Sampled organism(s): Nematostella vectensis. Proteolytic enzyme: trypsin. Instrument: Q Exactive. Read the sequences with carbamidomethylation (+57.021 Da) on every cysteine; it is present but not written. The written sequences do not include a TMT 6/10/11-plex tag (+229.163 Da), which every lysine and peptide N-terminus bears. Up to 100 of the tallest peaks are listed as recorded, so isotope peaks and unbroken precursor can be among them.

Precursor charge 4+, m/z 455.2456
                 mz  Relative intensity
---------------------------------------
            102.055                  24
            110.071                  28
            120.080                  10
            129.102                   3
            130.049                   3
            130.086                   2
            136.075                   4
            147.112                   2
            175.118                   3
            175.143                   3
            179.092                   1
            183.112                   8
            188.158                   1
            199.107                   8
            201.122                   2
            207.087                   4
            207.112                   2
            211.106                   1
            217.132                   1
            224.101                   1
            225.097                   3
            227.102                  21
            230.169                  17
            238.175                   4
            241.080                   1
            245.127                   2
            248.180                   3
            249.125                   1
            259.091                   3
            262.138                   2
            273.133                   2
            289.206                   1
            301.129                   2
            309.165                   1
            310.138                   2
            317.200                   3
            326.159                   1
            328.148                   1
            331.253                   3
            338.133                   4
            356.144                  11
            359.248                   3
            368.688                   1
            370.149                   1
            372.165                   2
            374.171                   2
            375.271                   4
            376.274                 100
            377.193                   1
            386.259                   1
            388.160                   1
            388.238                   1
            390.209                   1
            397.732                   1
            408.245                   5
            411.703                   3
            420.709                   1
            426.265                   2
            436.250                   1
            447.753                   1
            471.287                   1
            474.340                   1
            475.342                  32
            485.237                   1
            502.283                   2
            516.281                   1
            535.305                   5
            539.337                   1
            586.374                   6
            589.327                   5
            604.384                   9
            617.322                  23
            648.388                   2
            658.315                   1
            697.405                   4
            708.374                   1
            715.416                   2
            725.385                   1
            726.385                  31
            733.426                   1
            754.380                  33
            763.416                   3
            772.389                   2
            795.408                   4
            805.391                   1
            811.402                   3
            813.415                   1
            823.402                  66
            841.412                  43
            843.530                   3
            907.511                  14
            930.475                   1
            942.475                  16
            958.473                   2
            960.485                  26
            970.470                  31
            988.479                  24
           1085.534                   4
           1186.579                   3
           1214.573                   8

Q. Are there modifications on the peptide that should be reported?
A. No.

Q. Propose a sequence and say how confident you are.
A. SHYHSFPEEVK [0.99]

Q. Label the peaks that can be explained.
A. 102.055 [imm. E]; 110.071 [imm. H]; 120.080 [imm. F]; 136.075 [imm. Y]; 199.107 [internal PE-CO]; 207.087 [internal HS-H2O]; 217.132 [internal FP-CO]; 225.097 [internal HS]; 227.102 [internal PE]; 230.169 [cleaved tag]; 238.175 [y2++]; 241.080 [internal EE-H2O]; 245.127 [internal FP]; 259.091 [internal EE]; 273.133 [internal HY-CO]; 289.206 [a1+]; 301.129 [internal HY]; 309.165 [b3++]; 317.200 [b1+]; 338.133 [internal PEE-H2O]; 356.144 [internal PEE]; 359.248 [y1-NH3+]; 368.688 [b4-H2O++]; 370.149 [internal YHS-H2O]; 372.165 [internal HSF]; 374.171 [internal FPE]; 376.274 [y1+]; 388.160 [internal YHS]; 426.265 [a2+]; 436.250 [b2-H2O+]; 475.342 [y2+]; 586.374 [y3-H2O+]; 589.327 [a3+]; 604.384 [y3+]; 617.322 [b3+]; 715.416 [y4-H2O+]; 726.385 [a4+]; 733.426 [y4+]; 754.380 [b4+]; 813.415 [a5+]; 823.402 [b5-H2O+]; 841.412 [b5+]; 960.485 [a6+]; 970.470 [b6-H2O+]; 988.479 [b6+]; 1085.534 [b7+]; 1186.579 [a8+]; 1214.573 [b8+]

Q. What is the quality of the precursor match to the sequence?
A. Theoretical m/z = 455.2451, thus error = +1.1 ppm.

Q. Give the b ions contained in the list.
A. b1, b3, b4, b5, b6, b7 and b8.

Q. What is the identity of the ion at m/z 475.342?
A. m/z 475.342 is due to y2+, that is, the last 2 residues (VK), charge 1+.

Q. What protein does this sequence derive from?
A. Importin N-terminal domain-containing protein (NEMVEDRAFT_v1g243273, A7S6U9), residues 76 to 86.